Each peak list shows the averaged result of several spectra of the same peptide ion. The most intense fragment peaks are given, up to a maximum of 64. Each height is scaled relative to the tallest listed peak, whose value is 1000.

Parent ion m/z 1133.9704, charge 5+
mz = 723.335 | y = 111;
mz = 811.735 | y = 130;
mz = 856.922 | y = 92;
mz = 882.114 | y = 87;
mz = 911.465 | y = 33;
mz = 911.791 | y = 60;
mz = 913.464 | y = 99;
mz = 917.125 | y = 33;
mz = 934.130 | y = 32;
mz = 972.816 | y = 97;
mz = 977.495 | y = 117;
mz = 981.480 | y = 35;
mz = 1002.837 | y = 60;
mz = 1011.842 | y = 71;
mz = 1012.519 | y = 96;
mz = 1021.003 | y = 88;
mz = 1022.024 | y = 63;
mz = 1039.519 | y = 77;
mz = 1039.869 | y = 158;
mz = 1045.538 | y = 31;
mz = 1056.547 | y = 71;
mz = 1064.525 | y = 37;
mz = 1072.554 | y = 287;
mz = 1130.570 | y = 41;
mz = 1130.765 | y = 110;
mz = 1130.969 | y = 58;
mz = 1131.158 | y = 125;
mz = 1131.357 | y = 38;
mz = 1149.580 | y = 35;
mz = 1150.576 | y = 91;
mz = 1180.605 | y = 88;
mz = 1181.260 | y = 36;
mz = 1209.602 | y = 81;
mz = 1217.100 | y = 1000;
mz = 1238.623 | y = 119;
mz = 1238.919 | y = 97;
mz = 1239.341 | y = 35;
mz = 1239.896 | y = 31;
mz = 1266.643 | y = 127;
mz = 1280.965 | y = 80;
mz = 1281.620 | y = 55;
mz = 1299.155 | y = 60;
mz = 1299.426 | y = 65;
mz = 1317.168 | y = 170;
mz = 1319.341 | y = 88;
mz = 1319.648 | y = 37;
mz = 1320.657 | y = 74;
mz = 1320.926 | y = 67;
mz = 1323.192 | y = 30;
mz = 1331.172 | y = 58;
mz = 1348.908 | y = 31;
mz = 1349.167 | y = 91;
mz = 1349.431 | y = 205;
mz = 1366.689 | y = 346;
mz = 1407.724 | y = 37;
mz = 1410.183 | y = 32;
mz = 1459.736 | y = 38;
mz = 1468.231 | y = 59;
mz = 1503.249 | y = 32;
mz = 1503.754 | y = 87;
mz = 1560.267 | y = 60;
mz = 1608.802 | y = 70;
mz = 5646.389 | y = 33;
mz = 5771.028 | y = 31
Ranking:
* SWNSGALTSGVHTFPAVLQSSGLYSLSSVVTVPSSSLGTQTYIC(+57.02)NVNHKPSNTK | fairly confident
Mods: carbamidomethylation on C44
Chemical formula: C248H390N68O82S
Calculated mass: 5664.8159 Da
Explained intensity: 55%
Identified fragments:
* 981.480 = y(17)²⁺
* 1217.100 = y(22)²⁺
* 811.735 = y(22)³⁺
* 1266.643 = y(23)²⁺
* 1317.168 = y(24)²⁺
* 1366.689 = y(25)²⁺
* 911.465 = y(25)³⁺
* 1459.736 = y(27)²⁺
* 1503.249 = y(28)²⁺
* 1280.965 = y(36)³⁺
* 1407.724 = y(40)³⁺
* 1056.547 = y(51)⁵⁺
* 723.335 = b(14)²⁺
* 856.922 = b(17)²⁺
* 913.464 = b(18)²⁺
* 977.495 = b(19)²⁺
* 1021.003 = b(20)²⁺
* 1064.525 = b(21)²⁺
* 1149.580 = b(23)²⁺
* 1331.172 = b(26)²⁺
* 1608.802 = b(32)-NH3²⁺
* 1130.570 = parent-NH3⁵⁺
* 911.791 = y(25)³⁺ M+1
* 1130.765 = parent-NH3⁵⁺ M+1
* 1130.969 = parent-NH3⁵⁺ M+2
* 1131.158 = parent-NH3⁵⁺ M+3
* 1503.754 = y(28)²⁺ M+1

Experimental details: Frag. method: HCD.